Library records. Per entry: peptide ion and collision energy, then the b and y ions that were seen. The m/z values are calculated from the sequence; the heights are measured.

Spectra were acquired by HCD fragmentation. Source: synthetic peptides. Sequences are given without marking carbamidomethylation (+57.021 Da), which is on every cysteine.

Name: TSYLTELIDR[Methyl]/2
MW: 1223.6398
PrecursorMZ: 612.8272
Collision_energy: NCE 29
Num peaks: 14
189.087 11 b2
189.135 7 y1
304.162 6 y2
352.150 22 b3
417.246 11 y3
465.234 5 b4
518.787 2 y8²⁺
530.330 18 y4
566.282 2 b5
659.372 27 y5
760.420 100 y6
873.504 48 y7
1036.567 30 y8
1123.599 4 y9

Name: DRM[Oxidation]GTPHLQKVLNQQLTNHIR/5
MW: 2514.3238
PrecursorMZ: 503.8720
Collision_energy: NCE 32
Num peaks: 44
175.119 78 y1
213.135 80 y3²⁺
270.156 24 y4²⁺
272.135 22 b2
288.203 93 y2
289.124 22 b5²⁺
320.680 37 y5²⁺
337.189 2 y8³⁺
337.650 10 b6²⁺
375.204 2 y9³⁺
377.222 37 y6²⁺
406.179 59 b7²⁺
412.898 5 y10³⁺
419.171 2 b3
425.262 83 y3
427.224 15 b11³⁺
441.251 17 y7²⁺
462.721 20 b8²⁺
476.192 5 b4
502.933 7 b13³⁺
505.281 17 y8²⁺
526.751 46 b9²⁺
539.305 100 y4
545.619 32 b14³⁺
562.302 39 y9²⁺
569.000 15 y14³⁺
577.240 49 b5
588.305 22 b15³⁺
590.798 41 b10²⁺
614.687 17 y15³⁺
618.844 22 y10²⁺
626.000 2 b16³⁺
640.353 95 y5
668.378 5 y11²⁺
696.874 22 b12²⁺
732.426 10 y12²⁺
753.437 27 y6
753.896 5 b13²⁺
796.455 2 y13²⁺
811.352 5 b7
817.925 5 b14²⁺
881.495 15 y7
924.436 5 b8
1009.554 2 y8

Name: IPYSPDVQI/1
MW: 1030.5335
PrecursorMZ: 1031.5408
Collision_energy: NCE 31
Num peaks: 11
211.144 19 b2
260.160 21 y2
359.229 9 y3
374.207 13 b3
461.239 44 b4
571.309 100 y5
658.341 26 y6
673.319 35 b6
772.388 31 b7
900.446 26 b8
918.457 39 y8

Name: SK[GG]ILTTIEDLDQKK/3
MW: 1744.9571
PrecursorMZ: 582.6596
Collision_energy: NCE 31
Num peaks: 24
147.113 13 y1
275.208 13 y2
316.192 8 y5²⁺
330.177 22 b2
373.706 13 y6²⁺
403.266 11 y3
438.227 11 y7²⁺
443.261 21 b3
494.769 15 y8²⁺
518.293 27 y4
545.293 21 y9²⁺
556.345 14 b4
595.817 26 y10²⁺
631.377 24 y5
652.359 31 y11²⁺
657.393 9 b5
708.901 60 y12²⁺
746.404 54 y6
758.441 54 b6
871.525 10 b7
875.447 100 y7
988.531 17 y8
1089.579 12 y9
1190.626 13 y10

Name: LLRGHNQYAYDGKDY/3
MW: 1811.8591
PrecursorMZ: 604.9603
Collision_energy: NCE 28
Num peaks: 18
182.081 63 y1
297.108 26 y2
346.204 16 b6²⁺
410.233 100 b7²⁺
482.225 26 y4
491.764 53 b8²⁺
527.283 53 b9²⁺
597.251 21 y5
608.815 5 b10²⁺
666.328 26 b11²⁺
691.400 53 b6
694.839 21 b12²⁺
758.886 16 b13²⁺
760.315 21 y6
816.400 21 b14²⁺
819.458 11 b7
831.352 21 y7
994.415 16 y8

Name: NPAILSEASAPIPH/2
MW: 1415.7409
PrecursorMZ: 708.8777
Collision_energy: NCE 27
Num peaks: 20
156.077 6 y1
212.103 58 b2
253.130 87 y2
283.140 83 b3
396.224 72 b4
463.266 32 y4
509.308 32 b5
534.303 23 y5
596.340 7 b6
621.336 21 y6
651.856 16 y13²⁺
692.373 31 y7
725.383 6 b7
796.420 16 b8
821.415 26 y8
883.452 8 b9
908.447 80 y9
1021.531 100 y10
1134.615 39 y11
1205.652 11 y12

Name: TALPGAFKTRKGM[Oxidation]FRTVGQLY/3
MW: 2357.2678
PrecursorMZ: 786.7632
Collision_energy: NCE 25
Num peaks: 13
173.092 26 b2
182.081 4 y1
286.176 12 b3
295.165 1 y2
850.967 2 y14²⁺
890.488 1 b16²⁺
924.501 5 y15²⁺
960.020 2 y16²⁺
988.530 10 y17²⁺
1032.562 1 b19²⁺
1037.057 100 y18²⁺
1089.104 1 b20²⁺
1093.599 5 y19²⁺

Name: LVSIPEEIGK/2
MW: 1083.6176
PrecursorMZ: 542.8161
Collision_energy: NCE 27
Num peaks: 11
204.134 2 y2
213.160 36 b2
300.192 14 b3
317.218 4 y3
336.682 6 y6²⁺
413.276 1 b4
446.261 3 y4
672.356 83 y6
785.440 7 y7
872.472 100 y8
971.541 5 y9

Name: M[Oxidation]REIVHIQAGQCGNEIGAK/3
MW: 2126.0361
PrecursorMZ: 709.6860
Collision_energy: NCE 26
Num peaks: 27
147.113 7 y1
275.171 15 y3
388.255 9 y4
391.703 38 b6²⁺
448.245 23 b7²⁺
512.274 49 b8²⁺
547.792 31 b9²⁺
576.303 10 b10²⁺
616.788 2 y12²⁺
640.332 15 b11²⁺
645.339 12 b5
673.330 20 y13²⁺
688.362 100 y7
720.348 7 b12²⁺
741.860 3 y14²⁺
782.398 21 b6
805.880 2 b14²⁺
848.393 9 y8
870.401 22 b15²⁺
895.482 11 b7
926.943 11 b16²⁺
955.454 7 b17²⁺
976.452 3 y9
990.973 7 b18²⁺
1033.473 22 y10
1104.510 28 y11
1232.569 13 y12

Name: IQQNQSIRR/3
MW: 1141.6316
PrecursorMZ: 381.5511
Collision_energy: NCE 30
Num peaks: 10
175.119 17 y1
242.150 5 b2
266.172 2 y4²⁺
330.201 3 y5²⁺
387.222 16 y6²⁺
451.252 75 y7²⁺
515.281 100 y8²⁺
531.336 2 y4
659.395 1 y5
773.438 2 y6

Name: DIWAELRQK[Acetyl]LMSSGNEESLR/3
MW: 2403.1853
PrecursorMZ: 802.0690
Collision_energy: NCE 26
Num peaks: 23
175.119 9 y1
229.118 8 b2
415.198 11 b3
486.235 8 b4
591.817 74 b9²⁺
615.277 7 b5
633.320 7 y5
648.359 29 b10²⁺
747.363 10 y6
804.385 47 y7
838.923 11 y14²⁺
891.417 38 y8
895.465 36 y15²⁺
950.965 9 b16²⁺
959.986 54 y16²⁺
978.449 88 y9
995.505 100 y17²⁺
1012.521 10 b8
1088.544 85 y18²⁺
1109.489 59 y10
1182.627 20 b9
1222.573 21 y11
1295.711 18 b10